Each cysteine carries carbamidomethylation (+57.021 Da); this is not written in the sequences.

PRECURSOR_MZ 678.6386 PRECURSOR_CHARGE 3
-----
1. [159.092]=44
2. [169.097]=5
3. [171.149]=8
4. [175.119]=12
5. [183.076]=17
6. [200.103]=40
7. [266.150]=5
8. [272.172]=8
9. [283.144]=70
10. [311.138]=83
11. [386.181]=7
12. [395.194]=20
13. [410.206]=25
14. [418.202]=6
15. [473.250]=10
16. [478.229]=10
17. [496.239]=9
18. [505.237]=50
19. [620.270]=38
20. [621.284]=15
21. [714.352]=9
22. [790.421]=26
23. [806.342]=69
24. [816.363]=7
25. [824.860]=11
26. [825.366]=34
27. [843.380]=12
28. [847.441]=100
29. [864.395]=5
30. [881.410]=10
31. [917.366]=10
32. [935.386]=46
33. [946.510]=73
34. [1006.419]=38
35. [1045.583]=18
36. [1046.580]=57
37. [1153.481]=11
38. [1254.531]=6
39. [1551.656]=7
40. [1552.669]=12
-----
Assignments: y1 = 175.119, y3 = 418.202, y4 = 505.237, y5 = 620.270, y6 = 806.342, y7 = 935.386, y8 = 1006.419, y9 = 1153.481, y10 = 1254.531, y13 = 1551.656, y14++ = 824.860, b2 = 200.103, b3 = 386.181, b8 = 881.410, y7-H2O = 917.366, y14-NH3++ = 816.363, b2-NH3 = 183.076, b8-NH3 = 864.395, internal PA = 169.097, internal PPA = 266.150, internal PPAE = 395.194, internal PPAET = 496.239, W immonium = 159.092, y13 iso1 = 1552.669
Sequence: AQWPPAETFAEWDSNER, high
Calculated monoisotopic mass: 2032.8915 Da | Precursor mass error: +1.2 ppm | Species: Sordaria macrospora | Observed mass: 2032.894 Da
Probable second peptide in the scan: FYVVGGLFSNPR, charge 2, m/z 678.36; its peaks: y2 = 272.172, b2 = 311.138, b3 = 410.206, y7 = 790.421, y8 = 847.441, y9 = 946.510, y10 = 1045.583

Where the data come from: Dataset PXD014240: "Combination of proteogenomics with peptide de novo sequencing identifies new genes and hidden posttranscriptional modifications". The sample was obtained from Sordaria macrospora. Sample details: strain: R19027 (wild type); genotype: wild type; genome: PRJNA391581; material: mycelium; time: 7 days; medium: BMM liquid medium; method: trypsin digestion, pH 8. Protease used: trypsin.